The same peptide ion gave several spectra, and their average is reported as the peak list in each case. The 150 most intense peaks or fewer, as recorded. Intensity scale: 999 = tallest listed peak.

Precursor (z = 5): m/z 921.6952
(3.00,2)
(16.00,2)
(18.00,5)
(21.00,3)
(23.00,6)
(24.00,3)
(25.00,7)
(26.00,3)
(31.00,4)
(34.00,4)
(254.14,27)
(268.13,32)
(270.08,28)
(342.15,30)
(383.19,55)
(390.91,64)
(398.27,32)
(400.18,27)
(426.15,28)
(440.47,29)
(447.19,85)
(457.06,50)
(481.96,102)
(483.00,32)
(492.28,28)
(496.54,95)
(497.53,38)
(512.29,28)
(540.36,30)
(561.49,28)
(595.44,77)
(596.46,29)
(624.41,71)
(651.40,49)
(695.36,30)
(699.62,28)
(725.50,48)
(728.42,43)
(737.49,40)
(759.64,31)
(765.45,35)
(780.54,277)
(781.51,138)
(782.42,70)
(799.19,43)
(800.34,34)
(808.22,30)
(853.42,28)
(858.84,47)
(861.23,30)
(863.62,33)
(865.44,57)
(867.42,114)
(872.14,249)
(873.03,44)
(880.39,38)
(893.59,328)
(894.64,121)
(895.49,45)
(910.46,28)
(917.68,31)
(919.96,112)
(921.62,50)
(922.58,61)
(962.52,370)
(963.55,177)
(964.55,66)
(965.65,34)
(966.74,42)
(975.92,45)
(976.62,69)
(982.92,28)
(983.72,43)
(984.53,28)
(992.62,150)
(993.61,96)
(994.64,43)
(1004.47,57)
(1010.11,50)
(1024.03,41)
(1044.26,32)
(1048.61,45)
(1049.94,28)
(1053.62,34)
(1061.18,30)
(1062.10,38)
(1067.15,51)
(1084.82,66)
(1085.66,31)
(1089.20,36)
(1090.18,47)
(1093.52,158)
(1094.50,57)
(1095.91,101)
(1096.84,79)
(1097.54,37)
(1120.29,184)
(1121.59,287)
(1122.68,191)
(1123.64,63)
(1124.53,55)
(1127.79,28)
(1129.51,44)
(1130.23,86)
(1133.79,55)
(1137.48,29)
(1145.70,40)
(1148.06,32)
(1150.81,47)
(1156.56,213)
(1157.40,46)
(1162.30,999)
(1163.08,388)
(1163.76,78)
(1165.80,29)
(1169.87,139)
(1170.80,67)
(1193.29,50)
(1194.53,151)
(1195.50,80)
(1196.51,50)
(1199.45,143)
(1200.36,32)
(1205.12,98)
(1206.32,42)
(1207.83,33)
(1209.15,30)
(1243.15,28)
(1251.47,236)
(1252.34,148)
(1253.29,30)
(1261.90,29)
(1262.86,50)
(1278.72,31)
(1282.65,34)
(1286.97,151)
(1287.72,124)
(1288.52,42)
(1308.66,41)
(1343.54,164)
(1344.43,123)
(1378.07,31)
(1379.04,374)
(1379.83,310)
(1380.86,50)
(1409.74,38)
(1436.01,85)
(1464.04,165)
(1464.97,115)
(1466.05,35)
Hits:
#1 GVLKPGVELVEPTSGNTGIALAYVAAARGYKLTLTMPETMSIER 99%
Theoretical neutral mass: 4603.4394 Da
Explained intensity: 47%
Bonds covered: 18 of 43
Species: Escherichia coli
Stretches of unproven order: G1-K4, P5-V7, P12-T13, S14-T17, G18-I19, A25-L34, E38-R44
Interpreted peaks: 398.27 = b4; 447.19 = b9++; 481.96 = y8++; 651.40 = b7; 780.54 = b8; 781.51 = b8 isotope; 865.44 = y7; 893.59 = b9; 894.64 = b9 isotope; 962.52 = y8; 963.55 = y8 isotope; 992.62 = b10; 993.61 = b10 isotope; 1093.52 = y9; 1094.50 = y9 isotope; 1095.91 = y31+++; 1120.29 = y20++; 1121.59 = b11; 1122.68 = b11 isotope; 1162.30 = y33+++; 1169.87 = y21++; 1194.53 = y10; 1195.50 = y10 isotope; 1205.12 = y34+++; 1251.47 = y22++; 1286.97 = y23++; 1343.54 = y24++; 1379.04 = y25++; 1464.04 = y27++

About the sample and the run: The sample under study is from Escherichia coli. The experiment used HCD for fragmentation. Fragments were measured at unit resolution, so match them within 0.5 m/z.